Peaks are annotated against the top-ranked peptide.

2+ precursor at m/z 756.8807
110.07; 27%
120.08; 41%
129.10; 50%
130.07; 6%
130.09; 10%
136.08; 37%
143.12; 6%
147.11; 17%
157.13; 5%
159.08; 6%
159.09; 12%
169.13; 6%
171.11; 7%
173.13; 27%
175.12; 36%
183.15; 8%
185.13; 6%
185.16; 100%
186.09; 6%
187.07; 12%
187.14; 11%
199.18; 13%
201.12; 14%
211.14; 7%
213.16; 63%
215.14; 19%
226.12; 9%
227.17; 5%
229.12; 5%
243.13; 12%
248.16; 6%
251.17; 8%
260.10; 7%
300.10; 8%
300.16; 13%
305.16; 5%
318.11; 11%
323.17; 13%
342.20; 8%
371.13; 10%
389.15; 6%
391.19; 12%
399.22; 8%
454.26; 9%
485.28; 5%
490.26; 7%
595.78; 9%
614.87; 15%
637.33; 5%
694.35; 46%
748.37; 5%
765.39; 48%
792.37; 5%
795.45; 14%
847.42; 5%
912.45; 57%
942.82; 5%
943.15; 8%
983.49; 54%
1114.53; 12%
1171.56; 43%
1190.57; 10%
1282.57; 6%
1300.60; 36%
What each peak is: {"y1": 175.12, "y3": 391.19, "y4": 490.26, "y5": 637.33, "y6": 694.35, "y7": 765.39, "y8": 912.45, "y9": 983.49, "y10": 1114.53, "y11": 1171.56, "y12": 1300.60, "b2": 213.16, "b3": 342.20, "b4": 399.22, "b7": 748.37, "y12-H2O": 1282.57, "a2": 185.16, "EG-CO internal": 159.08, "EG internal": 187.07, "LE-CO internal": 215.14, "LE internal": 243.13, "GMA internal": 260.10, "EGM-H2O internal": 300.10, "EGM internal": 318.11, "EGMA internal": 389.15, "immonium F": 120.08}
Suggested sequence: VLEGMAFAGFVSER
ID confidence: 0.99
Calculated mass: 1511.7442 Da
Error: +1.7 ppm
Bonds covered: 11 of 13
From protein: Myotubularin-related protein 5 (SBF1, O95248)
Location: 420-433
Species: Homo sapiens

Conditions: Taxonomy: Homo sapiens. Sample conditions: strain: HEK293; material: cell lysate; extract: GFP-Trap affinity pull-down. Protease: trypsin. Which instrument and fragmentation? Q Exactive HF-X and HCD.